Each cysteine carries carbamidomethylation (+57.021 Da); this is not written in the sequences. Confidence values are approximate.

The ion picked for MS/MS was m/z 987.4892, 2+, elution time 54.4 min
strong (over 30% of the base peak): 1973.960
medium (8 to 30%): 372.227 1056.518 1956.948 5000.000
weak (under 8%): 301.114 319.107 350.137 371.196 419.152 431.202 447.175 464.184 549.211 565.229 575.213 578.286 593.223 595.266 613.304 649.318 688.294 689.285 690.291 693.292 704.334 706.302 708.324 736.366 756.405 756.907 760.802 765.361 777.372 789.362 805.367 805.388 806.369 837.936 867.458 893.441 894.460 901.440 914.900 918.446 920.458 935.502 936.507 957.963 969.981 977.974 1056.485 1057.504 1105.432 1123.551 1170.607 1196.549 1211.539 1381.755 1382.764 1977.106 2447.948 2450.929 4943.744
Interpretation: ENGYELVIYDSYRPQK
Match confidence: 99%
PTMs: none; Monoisotopic mass: 1972.9531 Da; Bonds covered: 9 of 15; Measured neutral mass: 1972.964 Da
Ions assigned: {"1973.960": "precursor", "1056.518": "y8", "372.227": "y3", "706.302": "b6", "688.294": "b6-18", "689.285": "b6-17", "805.367": "b7", "1382.764": "y11 iso1", "464.184": "b4", "901.440": "b8-17", "575.213": "b5-18", "1381.755": "y11", "301.114": "b3", "593.223": "b5", "1196.549": "b10", "565.229": "a5", "893.441": "y7", "918.446": "b8"}

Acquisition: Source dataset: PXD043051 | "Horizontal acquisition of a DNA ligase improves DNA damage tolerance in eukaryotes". Origin (species): Adineta vaga. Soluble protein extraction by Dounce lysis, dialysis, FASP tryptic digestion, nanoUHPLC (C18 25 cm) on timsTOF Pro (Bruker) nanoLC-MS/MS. Recorded for this sample: material: whole animal soluble protein extract. The proteins had been digested by trypsin. Instrument used: timsTOF Pro.